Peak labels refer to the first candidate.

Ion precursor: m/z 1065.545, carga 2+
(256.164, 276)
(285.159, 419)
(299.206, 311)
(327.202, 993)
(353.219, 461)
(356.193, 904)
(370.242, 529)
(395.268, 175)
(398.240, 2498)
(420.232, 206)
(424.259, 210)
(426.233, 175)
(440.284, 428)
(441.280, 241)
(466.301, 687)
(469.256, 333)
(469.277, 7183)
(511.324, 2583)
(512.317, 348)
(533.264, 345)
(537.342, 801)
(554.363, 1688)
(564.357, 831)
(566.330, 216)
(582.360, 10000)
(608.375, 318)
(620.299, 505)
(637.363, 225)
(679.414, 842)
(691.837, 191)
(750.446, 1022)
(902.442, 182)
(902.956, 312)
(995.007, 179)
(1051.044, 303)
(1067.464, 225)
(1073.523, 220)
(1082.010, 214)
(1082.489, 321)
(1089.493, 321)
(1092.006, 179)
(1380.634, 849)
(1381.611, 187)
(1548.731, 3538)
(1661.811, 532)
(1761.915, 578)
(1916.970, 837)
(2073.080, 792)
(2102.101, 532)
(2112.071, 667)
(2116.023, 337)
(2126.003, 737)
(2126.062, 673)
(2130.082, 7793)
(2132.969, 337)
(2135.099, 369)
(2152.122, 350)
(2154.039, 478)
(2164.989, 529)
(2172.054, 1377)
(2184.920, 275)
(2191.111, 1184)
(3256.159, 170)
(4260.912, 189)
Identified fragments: int. AAL = 256.164, a4+ = 299.206, b4+ = 327.202, int. AALP = 353.219, a5+ = 370.242, b5+ = 398.240, a6+ = 441.280, b6+ = 469.277, y5+ = 533.264, a7+ = 554.363, b7+ = 582.360, y6+ = 620.299, b8+ = 679.414, b9+ = 750.446, y18++ = 902.442, y13+ = 1380.634, y15+ = 1548.731, y16+ = 1661.811, y19+ = 1916.970, precursor+ = 2130.082
Shortlist:
1. AAALAALPAPYNTGDLSNGQSK	0.90
Modified residues: none | Elemental formula: C92H148N26O32 | Calculated monoisotopic mass: 2129.0753 Da | Share of listed intensity explained: 66% | Cleavages seen: 9 of 21 | Protein: Cytochrome c (CCNA_01268, A0A0H3C7Q4) | Location: 48-69 | Organism: Caulobacter vibrioides | Neutral mass: 2129.075 Da

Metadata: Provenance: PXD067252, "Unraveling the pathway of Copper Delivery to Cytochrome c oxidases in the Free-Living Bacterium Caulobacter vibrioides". organism=Caulobacter vibrioides NA1000. Sample conditions: strain: NA1000; material: whole cells. The digestion used trypsin. Acquisition was done on timsTOF Pro.